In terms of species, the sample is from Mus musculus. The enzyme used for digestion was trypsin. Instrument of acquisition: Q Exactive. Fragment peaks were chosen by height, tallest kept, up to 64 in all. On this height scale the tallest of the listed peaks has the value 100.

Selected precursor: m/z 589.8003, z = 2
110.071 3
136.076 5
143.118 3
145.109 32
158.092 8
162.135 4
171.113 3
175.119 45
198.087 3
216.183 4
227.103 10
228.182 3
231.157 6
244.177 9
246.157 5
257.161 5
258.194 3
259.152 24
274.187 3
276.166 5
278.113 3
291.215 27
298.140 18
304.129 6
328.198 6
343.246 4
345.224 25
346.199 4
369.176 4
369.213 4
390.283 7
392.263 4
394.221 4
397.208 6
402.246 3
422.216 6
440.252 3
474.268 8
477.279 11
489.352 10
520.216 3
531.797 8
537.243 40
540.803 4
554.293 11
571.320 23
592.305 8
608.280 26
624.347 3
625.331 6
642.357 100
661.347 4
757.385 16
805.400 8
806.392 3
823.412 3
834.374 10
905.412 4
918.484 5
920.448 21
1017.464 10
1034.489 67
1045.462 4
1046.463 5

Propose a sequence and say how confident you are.
1. [iTRAQ4plex]-NYDAPEAVR	almost certain, 99%

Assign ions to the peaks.
136.076 -> imm Y, 143.118 -> internal AV-CO, 145.109 -> whole tag, 158.092 -> y1-NH3, 171.113 -> internal AV, 175.119 -> y1, 227.103 -> internal PE, 231.157 -> a1, 257.161 -> y2-NH3, 259.152 -> b1, 274.187 -> y2, 298.140 -> internal APE, 328.198 -> y3-NH3, 345.224 -> y3, 369.176 -> internal APEA, 394.221 -> a2, 397.208 -> internal PEAV, 422.216 -> b2, 474.268 -> y4, 520.216 -> b3-NH3, 537.243 -> b3, 554.293 -> y5-NH3, 571.320 -> y5, 608.280 -> b4, 624.347 -> y6-H2O, 625.331 -> y6-NH3, 642.357 -> y6, 757.385 -> y7, 834.374 -> b6, 905.412 -> b7, 920.448 -> y8

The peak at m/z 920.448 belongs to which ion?
m/z 920.448 corresponds to y8, i.e. the last 8 residues (YDAPEAVR), charge 1+.

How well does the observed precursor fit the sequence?
Taking 589.7997 as the calculated m/z, the error equals +0.9 ppm.

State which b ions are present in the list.
b1, b2, b3, b4, b6 and b7.